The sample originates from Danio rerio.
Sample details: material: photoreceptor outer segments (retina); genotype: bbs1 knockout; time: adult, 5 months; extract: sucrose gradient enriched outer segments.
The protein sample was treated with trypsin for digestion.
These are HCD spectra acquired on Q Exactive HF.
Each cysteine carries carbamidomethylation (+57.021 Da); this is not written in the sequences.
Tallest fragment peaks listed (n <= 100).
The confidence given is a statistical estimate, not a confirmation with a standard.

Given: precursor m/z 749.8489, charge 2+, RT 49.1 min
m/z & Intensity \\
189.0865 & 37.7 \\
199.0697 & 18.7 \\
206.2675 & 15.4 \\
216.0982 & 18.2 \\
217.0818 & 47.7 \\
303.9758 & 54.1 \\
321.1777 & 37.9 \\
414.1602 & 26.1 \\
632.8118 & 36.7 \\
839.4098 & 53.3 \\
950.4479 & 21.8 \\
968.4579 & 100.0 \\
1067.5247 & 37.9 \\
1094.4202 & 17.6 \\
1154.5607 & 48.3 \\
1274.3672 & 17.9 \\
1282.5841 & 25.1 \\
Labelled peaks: {"968.4579": "y8+", "839.4098": "y7+", "1154.5607": "y10+", "217.0818": "b2+", "1067.5247": "y9+", "321.1777": "y3+", "189.0865": "a2+", "632.8118": "y11-H2O++", "414.1602": "b4-H2O+", "950.4479": "y8-H2O+", "199.0697": "b2-H2O+", "216.0982": "internal-QS"}
Proposed sequence: SEQSVEFEEISSK
Assignment confidence: confident
Error: -0.2 ppm
Intensity explained: 79%
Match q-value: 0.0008
Protein: Uncharacterized protein map1ab isoform X1 (map1ab, A0AC58IY35)
Location: 1970-1982
Taxon: Danio rerio
Observed mass: 1497.683 Da
Residues whose order the peaks leave open: S1-E2, F7-I10, S11-K13